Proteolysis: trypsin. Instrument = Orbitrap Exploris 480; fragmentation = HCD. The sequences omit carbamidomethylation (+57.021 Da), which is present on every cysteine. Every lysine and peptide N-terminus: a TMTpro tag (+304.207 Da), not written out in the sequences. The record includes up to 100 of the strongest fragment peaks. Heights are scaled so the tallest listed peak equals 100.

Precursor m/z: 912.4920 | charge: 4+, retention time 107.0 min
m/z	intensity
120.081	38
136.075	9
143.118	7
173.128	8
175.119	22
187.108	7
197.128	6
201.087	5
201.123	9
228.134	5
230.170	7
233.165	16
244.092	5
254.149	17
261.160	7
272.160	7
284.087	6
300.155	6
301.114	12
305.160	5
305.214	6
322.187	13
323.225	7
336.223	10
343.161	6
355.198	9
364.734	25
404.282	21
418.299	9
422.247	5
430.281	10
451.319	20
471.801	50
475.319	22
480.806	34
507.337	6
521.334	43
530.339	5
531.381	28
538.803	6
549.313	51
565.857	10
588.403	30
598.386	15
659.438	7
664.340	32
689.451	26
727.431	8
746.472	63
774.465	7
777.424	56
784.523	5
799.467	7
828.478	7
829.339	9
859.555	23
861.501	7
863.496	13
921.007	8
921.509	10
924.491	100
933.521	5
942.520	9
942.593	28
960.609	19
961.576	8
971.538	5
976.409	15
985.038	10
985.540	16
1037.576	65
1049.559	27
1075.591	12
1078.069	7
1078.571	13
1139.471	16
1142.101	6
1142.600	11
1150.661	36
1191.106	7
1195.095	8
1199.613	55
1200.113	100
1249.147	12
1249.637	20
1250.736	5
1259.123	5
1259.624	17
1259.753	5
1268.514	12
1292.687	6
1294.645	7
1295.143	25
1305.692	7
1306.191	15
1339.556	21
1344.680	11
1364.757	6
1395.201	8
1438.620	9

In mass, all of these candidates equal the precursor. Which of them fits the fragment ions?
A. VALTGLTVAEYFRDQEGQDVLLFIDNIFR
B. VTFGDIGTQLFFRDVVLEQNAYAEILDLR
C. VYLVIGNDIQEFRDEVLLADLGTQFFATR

A; VALTGLTVAEYFRDQEGQDVLLFIDNIFR. A count of matched b and y ions gives 28 for A, 4 for B and 2 for C.

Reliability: 0.99
Peak assignments:
1200.113,b19++ iso1
924.491,y7
1037.576,y8
746.472,b5
777.424,y6
1199.613,b19++
549.313,y4
120.081,immonium F
1150.661,y9
664.340,y5
588.403,b3
942.593,b7-H2O
1049.559,b16++
689.451,b4
859.555,b6
475.319,b2
175.119,y1
404.282,b1
960.609,b7
254.149,int. LTG-H2O
985.540,b15++ iso1
233.165,int. LF-CO
1306.191,b21++ iso1
863.496,b13++
1078.571,b17++ iso1
322.187,y2
301.114,int. GQD
1249.147,b20++
1142.600,b18++ iso1
921.509,b14++ iso1
985.038,b15++
201.123,int. TV
136.075,immonium Y
173.128,int. TV-CO
921.007,b14++
1305.692,b21++
1191.106,b19-NH3++
1078.069,b17++
261.160,int. LF
1294.645,y21++
272.160,int. LTG
305.214,cleaved tag
1142.101,b18++
343.161,int. QDV
300.155,int. VAE
1364.757,y11
201.087,int. AE
1259.123,y20++
228.134,int. NI
305.160,y2-NH3
1259.753,b10
244.092,int. DQ